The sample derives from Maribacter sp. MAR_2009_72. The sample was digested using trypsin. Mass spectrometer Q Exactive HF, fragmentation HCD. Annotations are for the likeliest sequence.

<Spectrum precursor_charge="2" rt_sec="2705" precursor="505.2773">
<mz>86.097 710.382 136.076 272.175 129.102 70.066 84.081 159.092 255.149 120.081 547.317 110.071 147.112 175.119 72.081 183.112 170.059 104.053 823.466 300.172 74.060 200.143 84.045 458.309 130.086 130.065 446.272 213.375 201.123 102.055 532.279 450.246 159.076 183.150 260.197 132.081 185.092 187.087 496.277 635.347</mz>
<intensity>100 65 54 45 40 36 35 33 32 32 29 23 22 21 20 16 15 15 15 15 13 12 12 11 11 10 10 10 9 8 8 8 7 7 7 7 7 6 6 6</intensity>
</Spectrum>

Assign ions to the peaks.
175.119: y1; 446.272: y4; 547.317: y5; 710.382: y6; 823.466: y7; 300.172: b2; 272.175: a2; 496.277: precursor-H2O++; 183.112: internal VT-H2O; 201.123: internal VT; 72.081: immonium V; 74.060: immonium T; 86.097: immonium L/I; 136.076: immonium Y; 159.092: immonium W

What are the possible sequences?
WLYTAVTR [high, 99%]

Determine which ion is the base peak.
The signal at m/z 86.097 corresponds to immonium L/I, namely the immonium ion of leucine or isoleucine.

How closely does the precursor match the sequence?
A theoretical m/z of 505.2769 puts the error at +0.8 ppm.

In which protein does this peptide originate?
Exodeoxyribonuclease-5 (SAMN05192540_0041, A0A1H4J2G0, Maribacter dokdonensis), residues 453 to 460 (shared; other genes: 1).

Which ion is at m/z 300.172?
Ion b2 is the peak at m/z 300.172: the first 2 residues (WL), charge 1+.